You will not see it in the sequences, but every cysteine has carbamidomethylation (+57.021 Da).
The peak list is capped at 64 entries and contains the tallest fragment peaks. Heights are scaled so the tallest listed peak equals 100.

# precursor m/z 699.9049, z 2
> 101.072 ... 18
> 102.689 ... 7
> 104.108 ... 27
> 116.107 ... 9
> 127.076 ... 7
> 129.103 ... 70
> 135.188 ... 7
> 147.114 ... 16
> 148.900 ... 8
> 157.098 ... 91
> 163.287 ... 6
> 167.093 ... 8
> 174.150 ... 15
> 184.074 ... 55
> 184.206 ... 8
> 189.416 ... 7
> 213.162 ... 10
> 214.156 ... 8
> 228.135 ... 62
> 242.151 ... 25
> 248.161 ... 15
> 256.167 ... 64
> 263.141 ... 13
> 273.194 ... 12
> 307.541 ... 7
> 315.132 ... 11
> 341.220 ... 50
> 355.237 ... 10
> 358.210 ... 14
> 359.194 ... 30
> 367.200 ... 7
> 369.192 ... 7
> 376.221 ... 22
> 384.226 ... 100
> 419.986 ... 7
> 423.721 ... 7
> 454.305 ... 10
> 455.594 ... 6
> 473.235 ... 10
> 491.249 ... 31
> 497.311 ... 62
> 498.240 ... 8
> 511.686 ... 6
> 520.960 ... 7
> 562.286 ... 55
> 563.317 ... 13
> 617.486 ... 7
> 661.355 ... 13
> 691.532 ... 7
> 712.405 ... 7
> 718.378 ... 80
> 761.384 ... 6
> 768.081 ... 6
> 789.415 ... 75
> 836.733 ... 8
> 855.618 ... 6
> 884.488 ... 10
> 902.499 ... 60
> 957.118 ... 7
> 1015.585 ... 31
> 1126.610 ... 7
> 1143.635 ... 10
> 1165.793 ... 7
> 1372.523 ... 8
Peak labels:
147.114	y1
248.161	y2
376.221	y3
491.249	y4
562.286	y5
661.355	y6
718.378	y7
789.415	y8
902.499	y9
1015.585	y10
1143.635	y11
157.098	b1
256.167	b2
384.226	b3
497.311	b4
358.210	y3-H2O
359.194	y3-NH3
473.235	y4-H2O
884.488	y9-H2O
1126.610	y11-NH3
563.317	y11-H2O²⁺
367.200	b3-NH3
129.103	a1
214.156	internal QL-CO
228.135	internal VQ
242.151	internal QL
315.132	internal ADQ
341.220	internal VQL
355.237	internal QLL
454.305	internal VQLL
101.072	Q immonium
Plausible peptides:
1. [Carbamyl]-IVQLLAGVADQTK	0.99
PTMs: carbamylation on the N-terminus
Molecular formula: C61H107N17O20
Monoisotopic mass: 1397.7878 Da
Error: +5.3 ppm
Share of listed intensity explained: 77%
Bonds covered: 12 of 12
Source protein: Electrogenic aspartate/glutamate antiporter SLC25A12, mitochondrial (SLC25A12, O75746)
Protein positions: 56-68
Species: Homo sapiens

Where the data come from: Source organism: Homo sapiens. The sample: clinical group: histologically normal; time: adult; material: heart; extract: basic reversed-phase peptide fractionation; method: basic reversed-phase fractionation, LTQ Orbitrap Velos; fraction: 16. Digested with trypsin. The spectra were recorded with HCD fragmentation.